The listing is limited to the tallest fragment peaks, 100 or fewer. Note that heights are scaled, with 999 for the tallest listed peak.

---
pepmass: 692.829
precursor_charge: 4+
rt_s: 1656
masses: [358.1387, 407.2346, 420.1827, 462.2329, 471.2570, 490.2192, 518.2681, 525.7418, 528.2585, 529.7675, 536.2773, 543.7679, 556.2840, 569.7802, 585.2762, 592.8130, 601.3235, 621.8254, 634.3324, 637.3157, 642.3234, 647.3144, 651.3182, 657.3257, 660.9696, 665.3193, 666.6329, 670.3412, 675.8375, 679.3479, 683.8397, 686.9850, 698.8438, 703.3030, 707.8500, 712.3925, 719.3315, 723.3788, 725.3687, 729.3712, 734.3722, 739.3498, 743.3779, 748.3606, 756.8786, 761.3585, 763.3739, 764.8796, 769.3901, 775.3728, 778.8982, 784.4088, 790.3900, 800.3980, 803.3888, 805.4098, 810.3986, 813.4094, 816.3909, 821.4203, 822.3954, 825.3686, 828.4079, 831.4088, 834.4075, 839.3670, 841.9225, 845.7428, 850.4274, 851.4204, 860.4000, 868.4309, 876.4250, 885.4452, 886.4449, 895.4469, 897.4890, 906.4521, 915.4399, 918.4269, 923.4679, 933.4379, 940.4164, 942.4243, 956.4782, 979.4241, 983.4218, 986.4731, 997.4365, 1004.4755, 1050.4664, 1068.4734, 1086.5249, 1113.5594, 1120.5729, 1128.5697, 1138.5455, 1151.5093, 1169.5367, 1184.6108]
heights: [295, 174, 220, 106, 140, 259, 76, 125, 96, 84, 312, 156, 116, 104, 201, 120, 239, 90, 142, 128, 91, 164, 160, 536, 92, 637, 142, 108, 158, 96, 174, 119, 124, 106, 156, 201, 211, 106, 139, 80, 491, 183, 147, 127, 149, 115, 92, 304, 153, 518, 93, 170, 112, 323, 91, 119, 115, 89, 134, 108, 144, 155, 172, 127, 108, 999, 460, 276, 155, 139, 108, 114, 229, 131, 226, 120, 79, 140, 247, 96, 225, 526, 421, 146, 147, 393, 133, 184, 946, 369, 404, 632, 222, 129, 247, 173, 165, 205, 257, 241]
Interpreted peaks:
407.2346  y3 +M[+15.9949]IK
536.2773  y4 +E
665.3193  y5 +E
839.3670  y6 +C[+71.0371]
420.1827  y6++
940.4164  y7 +T
997.4365  y8 +G
1068.4734  y9 +A
1169.5367  y10 +T
703.3030  b7
1138.5455  b11
569.7802  b11++
651.3182  b12++ +Y
707.8500  b13++ +L
764.8796  b14++ +N
800.3980  b15++ +A
886.4449  b17++ +TA
518.2681  y4-H2O
601.3235  y5-CH4SO
647.3144  y5-H2O
775.3728  y6-CH4SO
933.4379  y8-CH4SO
979.4241  y8-H2O
490.2192  y8-H2O++
1004.4755  y9-CH4SO
1050.4664  y9-H2O
525.7418  y9-H2O++
1151.5093  y10-H2O
698.8438  b13-H2O++
841.9225  b16-H2O++
956.4782  b19-H2O++
528.2585  internal-HYLN
Peptide candidates:
* SQAETGEIKGHYLNATAGTC[+71.0371]EEM[+15.9949]IK - 0.45
* SQAETGEIKGHYLNATAGTC[+71.0371]EEM[+15.9949]LK - 0.45
I/L variants: identical fragment masses.
Observed mass: 2767.287 Da

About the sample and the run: The analysed material came from Arabidopsis thaliana. Recorded for this sample: strain: Col-0; time: 2.5 weeks growth; medium: soil, 16 hour photoperiod. Enzyme: trypsin. Instrument of acquisition: Q Exactive.